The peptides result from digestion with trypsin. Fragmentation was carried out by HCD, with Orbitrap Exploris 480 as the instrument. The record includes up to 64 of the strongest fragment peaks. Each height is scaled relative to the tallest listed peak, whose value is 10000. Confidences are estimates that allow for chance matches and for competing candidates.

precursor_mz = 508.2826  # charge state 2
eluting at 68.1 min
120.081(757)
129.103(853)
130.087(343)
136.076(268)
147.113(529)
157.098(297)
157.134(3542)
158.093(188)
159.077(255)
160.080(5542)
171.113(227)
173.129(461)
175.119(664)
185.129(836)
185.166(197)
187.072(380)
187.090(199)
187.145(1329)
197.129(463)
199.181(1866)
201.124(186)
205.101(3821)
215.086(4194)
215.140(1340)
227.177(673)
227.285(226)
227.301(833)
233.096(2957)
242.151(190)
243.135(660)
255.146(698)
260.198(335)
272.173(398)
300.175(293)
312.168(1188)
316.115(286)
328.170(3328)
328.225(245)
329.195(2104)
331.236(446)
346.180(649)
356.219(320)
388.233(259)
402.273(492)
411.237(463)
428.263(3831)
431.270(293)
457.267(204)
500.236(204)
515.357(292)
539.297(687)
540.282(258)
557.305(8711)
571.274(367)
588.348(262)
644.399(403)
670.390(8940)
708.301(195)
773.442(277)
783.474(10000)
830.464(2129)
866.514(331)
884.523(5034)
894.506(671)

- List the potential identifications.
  {"MTLIEVGPR": "99%"}

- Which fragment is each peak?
  175.119 (y1), 272.173 (y2), 329.195 (y3), 428.263 (y4), 557.305 (y5), 670.390 (y6), 783.474 (y7), 884.523 (y8), 233.096 (b2), 346.180 (b3), 158.093 (y1-NH3), 255.146 (y2-NH3), 312.168 (y3-NH3), 411.237 (y4-NH3), 539.297 (y5-H2O), 540.282 (y5-NH3), 866.514 (y8-H2O), 215.086 (b2-H2O), 328.170 (b3-H2O), 205.101 (a2), 129.103 (internal VG-CO), 157.098 (internal VG), 187.145 (internal TL-CO), 197.129 (internal TL-H2O), 199.181 (internal LI-CO), 215.140 (internal TL), 227.177 (internal LI), 243.135 (internal IE), 328.225 (internal TLI), 356.219 (internal LIE), 457.267 (internal TLIE)

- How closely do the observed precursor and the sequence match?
  That is an error of -2.5 ppm, since the calculated m/z is 508.2839.

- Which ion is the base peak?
  The peak at m/z 783.474 comes from y7, that is, the last 7 residues (LIEVGPR), charge 1+.

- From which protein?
  Ribosome biogenesis protein BRX1 homolog 1 (BRIX1-1, Q9LE16), residues 234 to 242; number of other genes with the same peptide: 4.

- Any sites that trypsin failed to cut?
  There are none.